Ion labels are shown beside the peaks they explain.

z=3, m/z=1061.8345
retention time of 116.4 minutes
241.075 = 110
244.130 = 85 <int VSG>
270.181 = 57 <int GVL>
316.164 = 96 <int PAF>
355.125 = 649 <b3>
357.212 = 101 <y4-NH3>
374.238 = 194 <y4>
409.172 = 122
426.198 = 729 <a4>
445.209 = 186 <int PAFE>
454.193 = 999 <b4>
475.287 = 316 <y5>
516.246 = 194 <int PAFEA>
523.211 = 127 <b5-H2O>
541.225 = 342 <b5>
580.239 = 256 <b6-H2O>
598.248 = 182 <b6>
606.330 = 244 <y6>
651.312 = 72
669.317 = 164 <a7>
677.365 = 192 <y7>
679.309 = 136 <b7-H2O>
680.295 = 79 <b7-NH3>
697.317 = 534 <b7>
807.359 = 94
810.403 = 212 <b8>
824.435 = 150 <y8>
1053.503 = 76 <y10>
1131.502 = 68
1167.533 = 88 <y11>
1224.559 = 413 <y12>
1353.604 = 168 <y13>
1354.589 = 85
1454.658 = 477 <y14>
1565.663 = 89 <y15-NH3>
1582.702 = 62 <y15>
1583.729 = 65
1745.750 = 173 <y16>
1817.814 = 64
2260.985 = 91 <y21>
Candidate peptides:
#1 (pyro)-QENVSGVLLPAFEAYQTEGNNDFAMTGLGK	0.99
Modified residues: cyclisation to pyroglutamate on the N-terminus
Formula: C140H211N35O48S
Calculated monoisotopic mass: 3182.4866 Da
Precursor error: -1.6 ppm
Intensity explained: 92%
Bond coverage: 19 of 29
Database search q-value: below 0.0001
Neutral mass: 3182.482 Da
Order not fixed by the main ion series: Q1-N3, P10-A14, N21-D22, G27-K30

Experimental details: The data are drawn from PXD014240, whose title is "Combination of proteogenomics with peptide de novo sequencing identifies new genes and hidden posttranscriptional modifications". The biological material was derived from Sordaria macrospora. Sample details: strain: R19027 (wild type); genotype: wild type; genome: PRJNA391581; material: mycelium; time: 7 days; medium: BMM liquid medium; method: trypsin digestion, pH 8. Proteins were digested with trypsin.